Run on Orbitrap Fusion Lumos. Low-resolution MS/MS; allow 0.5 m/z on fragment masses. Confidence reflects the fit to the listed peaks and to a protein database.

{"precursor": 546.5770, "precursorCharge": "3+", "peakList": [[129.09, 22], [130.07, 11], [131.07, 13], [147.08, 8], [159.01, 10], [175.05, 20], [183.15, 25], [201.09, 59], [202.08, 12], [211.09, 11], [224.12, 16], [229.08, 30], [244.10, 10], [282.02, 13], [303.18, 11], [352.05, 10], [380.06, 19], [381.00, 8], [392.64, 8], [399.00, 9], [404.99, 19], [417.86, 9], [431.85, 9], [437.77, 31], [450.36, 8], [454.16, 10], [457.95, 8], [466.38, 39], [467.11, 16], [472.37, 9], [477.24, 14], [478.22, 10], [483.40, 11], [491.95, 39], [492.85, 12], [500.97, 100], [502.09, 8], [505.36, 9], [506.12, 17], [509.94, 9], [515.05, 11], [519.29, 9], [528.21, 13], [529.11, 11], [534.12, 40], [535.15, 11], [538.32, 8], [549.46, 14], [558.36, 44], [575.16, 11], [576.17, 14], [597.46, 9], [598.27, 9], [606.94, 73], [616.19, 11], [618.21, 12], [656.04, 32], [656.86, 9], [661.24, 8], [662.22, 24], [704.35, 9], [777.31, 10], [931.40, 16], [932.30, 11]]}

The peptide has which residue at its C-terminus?
That is arginine (R).

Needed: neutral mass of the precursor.
By the relation M = (m/z − 1.00728) × 3, M is 1636.709 Da.

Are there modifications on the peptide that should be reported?
Yes. Modification entry: phosphorylation on S6.

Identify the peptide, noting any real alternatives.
{"EVVPDS[+79.9663]PGDKGSTNR": "very strong"}

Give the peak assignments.
175.05 -> y1, 201.09 -> a2, 211.09 -> b2-H2O, 229.08 -> b2, 417.86 -> y8(2+), 437.77 -> y12(3+), 466.38 -> y9(2+), 477.24 -> y4, 500.97 -> y10-H3PO4(2+), 534.12 -> y5, 535.15 -> y5 13C, 558.36 -> y11-H3PO4(2+), 606.94 -> y12-H3PO4(2+) or y11(2+), 656.04 -> y12(2+), 662.22 -> y6, 777.31 -> y7, 931.40 -> y9, 932.30 -> y9 13C